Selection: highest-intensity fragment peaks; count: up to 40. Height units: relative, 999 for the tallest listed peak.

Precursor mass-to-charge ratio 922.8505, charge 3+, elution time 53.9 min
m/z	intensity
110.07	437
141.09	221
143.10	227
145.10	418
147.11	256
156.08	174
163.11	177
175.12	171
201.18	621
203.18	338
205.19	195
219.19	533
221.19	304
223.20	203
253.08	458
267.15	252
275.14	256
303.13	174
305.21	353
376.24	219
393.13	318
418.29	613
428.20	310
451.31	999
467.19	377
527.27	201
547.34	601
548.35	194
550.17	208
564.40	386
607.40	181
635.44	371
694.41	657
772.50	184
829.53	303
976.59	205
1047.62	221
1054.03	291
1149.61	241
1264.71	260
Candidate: (+304.21)-LEFPTAEGLTDQLAFGHALK(+304.21), probability 0.99
Theoretical neutral mass: 2765.5213 Da
Explained intensity: 40%
Bonds covered: 11 of 19
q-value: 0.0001
From protein: Transgelin (C7M84_003918, A0A423TLY4)
Protein positions: 71-90
Neutral mass: 2765.530 Da
Specificity: one end was not made by the enzyme
Stretches of unproven order: P4-G8, L9-L13
Peaks accounted for:
m/z 451.31: y1
m/z 564.40: y2
m/z 635.44: y3
m/z 772.50: y4
m/z 829.53: y5
m/z 976.59: y6
m/z 1047.62: y7
m/z 418.29: b1
m/z 547.34: b2
m/z 694.41: b3
m/z 1149.61: b8
m/z 110.07: immonium H

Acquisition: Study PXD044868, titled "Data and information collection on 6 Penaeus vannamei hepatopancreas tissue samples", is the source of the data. Organism: Penaeus vannamei. Sample details: material: hepatopancreas; treatment: white spot syndrome virus infection; time: 12 h post infection. Proteins were proteolysed with trypsin. Spectra were acquired on Q Exactive HF.